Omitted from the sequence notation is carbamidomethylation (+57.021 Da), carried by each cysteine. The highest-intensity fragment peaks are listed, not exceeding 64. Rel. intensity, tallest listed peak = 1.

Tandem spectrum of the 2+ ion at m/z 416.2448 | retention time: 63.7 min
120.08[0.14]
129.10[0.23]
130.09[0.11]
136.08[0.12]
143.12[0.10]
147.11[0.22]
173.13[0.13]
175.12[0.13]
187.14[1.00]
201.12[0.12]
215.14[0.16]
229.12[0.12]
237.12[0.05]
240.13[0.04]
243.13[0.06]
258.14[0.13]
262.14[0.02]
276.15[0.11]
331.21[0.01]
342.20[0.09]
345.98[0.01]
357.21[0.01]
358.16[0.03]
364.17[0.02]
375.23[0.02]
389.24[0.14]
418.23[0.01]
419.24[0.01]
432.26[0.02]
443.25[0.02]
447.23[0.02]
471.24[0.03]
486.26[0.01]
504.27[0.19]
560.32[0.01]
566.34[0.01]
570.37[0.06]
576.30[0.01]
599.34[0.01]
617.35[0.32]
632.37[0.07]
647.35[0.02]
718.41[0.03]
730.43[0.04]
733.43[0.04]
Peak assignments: 129.10 = y1-H2O; 130.09 = y1-NH3; 147.11 = y1; 187.14 = a2; 201.12 = internal-ID-CO; 215.14 = b2; 229.12 = internal-ID; 243.13 = internal-LE; 258.14 = y2-H2O; 276.15 = y2; 342.20 = internal-LID; 358.16 = internal-DLE; 389.24 = y3; 443.25 = b4; 471.24 = internal-IDLE; 486.26 = y4-H2O; 504.27 = y4; 599.34 = y5-H2O; 617.35 = y5; 730.43 = y6
Suggested sequence: TLIDLEK - 0.75; else TILDIEK - 0.20
These differ only by I and L, which have the same mass.
Observed mass: 830.475 Da
Likely co-fragmented peptide: KGNFILSAGVDK, charge 3, m/z 416.90; its peaks: 262.14 = y2; 418.23 = y4; 447.23 = b4; 560.32 = b5; 576.30 = y6

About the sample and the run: Species listed for the study: Homo sapiens and Mus musculus. The proteins were cleaved with trypsin. The experiment used Orbitrap Exploris 480 as its mass spectrometer.